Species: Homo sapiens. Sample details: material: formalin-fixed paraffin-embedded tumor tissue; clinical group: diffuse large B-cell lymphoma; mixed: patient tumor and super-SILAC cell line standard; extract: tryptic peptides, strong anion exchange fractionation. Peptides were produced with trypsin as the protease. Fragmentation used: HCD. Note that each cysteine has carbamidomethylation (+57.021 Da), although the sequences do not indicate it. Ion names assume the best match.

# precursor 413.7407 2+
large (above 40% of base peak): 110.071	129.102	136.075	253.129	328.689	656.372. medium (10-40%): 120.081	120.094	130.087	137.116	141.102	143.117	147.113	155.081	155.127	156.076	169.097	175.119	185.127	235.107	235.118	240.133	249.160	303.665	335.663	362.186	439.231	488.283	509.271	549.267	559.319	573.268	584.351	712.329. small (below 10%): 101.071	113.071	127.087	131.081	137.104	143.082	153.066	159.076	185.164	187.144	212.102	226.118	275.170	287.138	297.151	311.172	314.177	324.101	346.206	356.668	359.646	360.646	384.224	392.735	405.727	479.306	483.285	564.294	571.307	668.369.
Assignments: 129.102 (y1-18) | 328.689 (y8^2) | 656.372 (y8) | 559.319 (y7) | 488.283 (y6) | 147.113 (y1) | 439.231 (int PAAAAG) | 130.087 (y1-17) | 240.133 (int PAA) | 143.117 (a1) | 275.170 (y3) | 346.206 (y4) | 311.172 (int PAAA)
Likeliest peptide: (ac)-KPAAAAGAK [99%]
Chemical formula: C36H63N11O11 | Precursor mass error: -4.8 ppm | Matched intensity: 34% | Bonds covered: 6 of 8 | Measured neutral mass: 825.467 Da | Order taken from the database: G7-A8